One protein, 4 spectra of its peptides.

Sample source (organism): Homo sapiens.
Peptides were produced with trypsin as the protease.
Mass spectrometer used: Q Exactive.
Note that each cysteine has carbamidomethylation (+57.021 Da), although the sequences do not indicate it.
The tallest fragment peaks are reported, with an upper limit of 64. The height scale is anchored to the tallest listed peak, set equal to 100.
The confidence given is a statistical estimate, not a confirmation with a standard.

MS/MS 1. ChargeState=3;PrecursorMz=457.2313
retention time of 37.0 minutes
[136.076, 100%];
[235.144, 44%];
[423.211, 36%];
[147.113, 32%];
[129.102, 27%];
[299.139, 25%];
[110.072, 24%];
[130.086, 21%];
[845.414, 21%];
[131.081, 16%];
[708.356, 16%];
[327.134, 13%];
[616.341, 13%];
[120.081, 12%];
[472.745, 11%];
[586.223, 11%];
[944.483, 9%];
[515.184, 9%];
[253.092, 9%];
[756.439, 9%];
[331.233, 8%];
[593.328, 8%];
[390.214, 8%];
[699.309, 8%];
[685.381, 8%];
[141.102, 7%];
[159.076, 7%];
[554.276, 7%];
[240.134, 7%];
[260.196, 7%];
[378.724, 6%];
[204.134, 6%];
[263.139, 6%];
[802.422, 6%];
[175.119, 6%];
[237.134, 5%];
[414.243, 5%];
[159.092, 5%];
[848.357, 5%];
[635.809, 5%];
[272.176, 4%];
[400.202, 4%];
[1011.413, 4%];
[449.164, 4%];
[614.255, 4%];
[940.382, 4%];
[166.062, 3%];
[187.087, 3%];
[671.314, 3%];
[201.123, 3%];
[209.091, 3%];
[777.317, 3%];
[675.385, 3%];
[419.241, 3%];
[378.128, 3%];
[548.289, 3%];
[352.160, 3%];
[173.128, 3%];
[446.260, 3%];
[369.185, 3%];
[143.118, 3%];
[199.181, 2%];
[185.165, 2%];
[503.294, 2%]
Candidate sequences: {"VYYVHDFDALK": "confident"}
Annotation:
110.07,immonium H
120.08,immonium F
129.10,y1-H2O
130.09,y1-NH3
136.08,immonium Y
147.11,y1
235.14,a2
237.13,VH internal
253.09,HD internal
260.20,y2
263.14,b2
299.14,YY-CO internal
327.13,YY internal
331.23,y3
352.16,VHD internal
378.13,DFD internal
423.21,y7²⁺
446.26,y4
449.16,DFDA internal
472.75,y8²⁺
515.18,HDFD internal
554.28,y9²⁺
593.33,y5
635.81,y10²⁺
708.36,y6
845.41,y7
944.48,y8

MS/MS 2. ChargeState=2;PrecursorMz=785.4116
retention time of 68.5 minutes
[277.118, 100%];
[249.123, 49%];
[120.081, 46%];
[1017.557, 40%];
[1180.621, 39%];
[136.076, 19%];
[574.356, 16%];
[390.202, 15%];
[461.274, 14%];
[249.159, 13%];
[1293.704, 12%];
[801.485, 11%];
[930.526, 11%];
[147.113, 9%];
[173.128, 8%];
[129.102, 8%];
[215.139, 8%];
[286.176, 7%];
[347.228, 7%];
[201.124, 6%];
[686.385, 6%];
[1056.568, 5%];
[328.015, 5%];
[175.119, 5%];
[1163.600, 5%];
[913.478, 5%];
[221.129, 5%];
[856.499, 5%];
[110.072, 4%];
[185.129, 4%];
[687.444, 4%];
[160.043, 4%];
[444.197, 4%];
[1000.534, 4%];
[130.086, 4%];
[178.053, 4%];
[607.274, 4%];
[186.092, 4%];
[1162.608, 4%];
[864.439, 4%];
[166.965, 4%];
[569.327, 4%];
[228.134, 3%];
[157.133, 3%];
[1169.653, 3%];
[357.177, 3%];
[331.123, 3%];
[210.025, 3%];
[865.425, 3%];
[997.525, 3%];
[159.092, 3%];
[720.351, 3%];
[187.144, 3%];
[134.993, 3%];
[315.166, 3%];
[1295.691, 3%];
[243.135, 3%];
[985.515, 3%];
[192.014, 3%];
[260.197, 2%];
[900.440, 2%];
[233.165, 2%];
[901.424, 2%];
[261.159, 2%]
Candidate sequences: {"FEIYSENILNSLK": "confident"}
Annotation:
120.08,immonium F
129.10,y1-H2O
130.09,y1-NH3
136.08,immonium Y
147.11,y1
173.13,SL-CO internal
201.12,SL internal
215.14,EI-CO internal
228.13,NI internal
243.14,EI internal
249.12,a2
260.20,y2
277.12,b2
315.17,LNS internal
331.12,SEN internal
347.23,y3
357.18,ENI internal
390.20,b3
461.27,y4
574.36,y5
687.44,y6
801.49,y7
930.53,y8
1000.53,y9-NH3
1017.56,y9
1162.61,y10-H2O
1163.60,y10-NH3
1180.62,y10
1293.70,y11

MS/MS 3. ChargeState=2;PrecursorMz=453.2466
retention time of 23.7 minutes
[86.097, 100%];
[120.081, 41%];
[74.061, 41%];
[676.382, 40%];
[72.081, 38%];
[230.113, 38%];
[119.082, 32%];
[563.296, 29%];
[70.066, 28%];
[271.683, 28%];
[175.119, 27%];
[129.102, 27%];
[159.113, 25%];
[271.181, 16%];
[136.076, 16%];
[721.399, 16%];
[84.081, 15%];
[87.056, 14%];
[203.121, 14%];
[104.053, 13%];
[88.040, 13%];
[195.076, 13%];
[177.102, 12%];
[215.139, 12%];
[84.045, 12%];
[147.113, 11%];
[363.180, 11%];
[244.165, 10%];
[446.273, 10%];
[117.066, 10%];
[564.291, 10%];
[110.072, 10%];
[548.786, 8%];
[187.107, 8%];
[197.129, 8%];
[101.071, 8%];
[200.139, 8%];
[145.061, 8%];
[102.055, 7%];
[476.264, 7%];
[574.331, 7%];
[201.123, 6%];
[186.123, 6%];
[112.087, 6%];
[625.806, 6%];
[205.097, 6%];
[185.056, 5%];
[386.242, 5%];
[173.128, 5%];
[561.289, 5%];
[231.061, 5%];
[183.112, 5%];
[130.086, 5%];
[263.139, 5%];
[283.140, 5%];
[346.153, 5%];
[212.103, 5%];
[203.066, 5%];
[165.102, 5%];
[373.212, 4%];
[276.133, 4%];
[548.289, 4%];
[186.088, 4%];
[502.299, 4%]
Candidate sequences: {"TQLSIGMR": "confident"}
Annotation:
74.06,a1
84.05,immonium Q-NH3
86.10,immonium L/I
101.07,immonium Q
104.05,immonium M
112.09,immonium R-NH3
175.12,y1
212.10,b2-H2O
230.11,b2
346.15,y3-NH3
363.18,y3
476.26,y4
563.30,y5
676.38,y6

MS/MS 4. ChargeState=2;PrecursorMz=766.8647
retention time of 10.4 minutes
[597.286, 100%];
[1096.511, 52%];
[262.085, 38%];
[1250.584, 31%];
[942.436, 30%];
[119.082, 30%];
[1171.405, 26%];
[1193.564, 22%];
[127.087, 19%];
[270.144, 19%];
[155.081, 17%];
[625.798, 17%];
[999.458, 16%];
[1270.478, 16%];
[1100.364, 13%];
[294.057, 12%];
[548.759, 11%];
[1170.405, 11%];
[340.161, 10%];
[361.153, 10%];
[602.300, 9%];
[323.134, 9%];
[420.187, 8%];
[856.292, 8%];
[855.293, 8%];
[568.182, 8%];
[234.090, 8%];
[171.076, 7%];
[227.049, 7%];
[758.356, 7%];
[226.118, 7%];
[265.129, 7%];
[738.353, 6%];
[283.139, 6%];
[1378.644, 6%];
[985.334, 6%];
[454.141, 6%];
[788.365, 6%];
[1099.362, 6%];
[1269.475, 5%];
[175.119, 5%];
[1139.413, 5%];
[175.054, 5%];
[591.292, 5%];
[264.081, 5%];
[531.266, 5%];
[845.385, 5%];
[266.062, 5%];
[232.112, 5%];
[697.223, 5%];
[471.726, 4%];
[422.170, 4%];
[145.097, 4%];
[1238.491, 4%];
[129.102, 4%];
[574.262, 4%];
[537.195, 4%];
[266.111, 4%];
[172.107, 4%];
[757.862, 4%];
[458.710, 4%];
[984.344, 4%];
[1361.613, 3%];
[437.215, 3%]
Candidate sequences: {"GPQGPPGPGGEAGNQGR": "confident"}
Annotation:
127.09,a2
155.08,b2
175.12,y1
226.12,PQ internal
265.13,b3-H2O
266.11,b3-NH3
283.14,b3
323.13,b4-NH3
340.16,b4
420.19,b5-NH3
437.22,b5
471.73,y10²⁺
531.27,y5
548.76,y12²⁺
574.26,b7-NH3
591.29,b7
597.29,y13²⁺
602.30,y6
625.80,y14²⁺
738.35,y16²⁺
757.86,precursor-H2O²⁺
758.36,precursor-NH3²⁺
788.37,y8
845.39,y9
942.44,y10
999.46,y11
1096.51,y12
1193.56,y13
1250.58,y14
1361.61,y15-NH3
1378.64,y15

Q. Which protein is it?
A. Collagen alpha-6(VI) chain (COL6A6, A6NMZ7).